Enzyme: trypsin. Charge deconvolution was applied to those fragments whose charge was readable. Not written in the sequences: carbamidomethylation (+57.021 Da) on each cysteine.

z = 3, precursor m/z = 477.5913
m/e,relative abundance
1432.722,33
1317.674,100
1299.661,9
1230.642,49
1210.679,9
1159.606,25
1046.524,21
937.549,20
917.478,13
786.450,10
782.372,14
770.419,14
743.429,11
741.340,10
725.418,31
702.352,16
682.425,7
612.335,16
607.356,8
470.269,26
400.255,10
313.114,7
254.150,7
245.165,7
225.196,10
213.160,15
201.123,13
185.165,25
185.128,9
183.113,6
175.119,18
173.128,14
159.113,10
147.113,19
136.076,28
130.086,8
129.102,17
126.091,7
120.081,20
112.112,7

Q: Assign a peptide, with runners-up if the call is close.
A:
1. ISALESEADALRR | 99%

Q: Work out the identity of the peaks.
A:
175.119 y1
917.478 y8
1046.524 y9
1159.606 y10
1230.642 y11
1317.674 y12
201.123 b2
1299.661 y12-H2O
183.113 b2-H2O
254.150 b3-H2O
173.128 a2

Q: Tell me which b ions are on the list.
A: b2.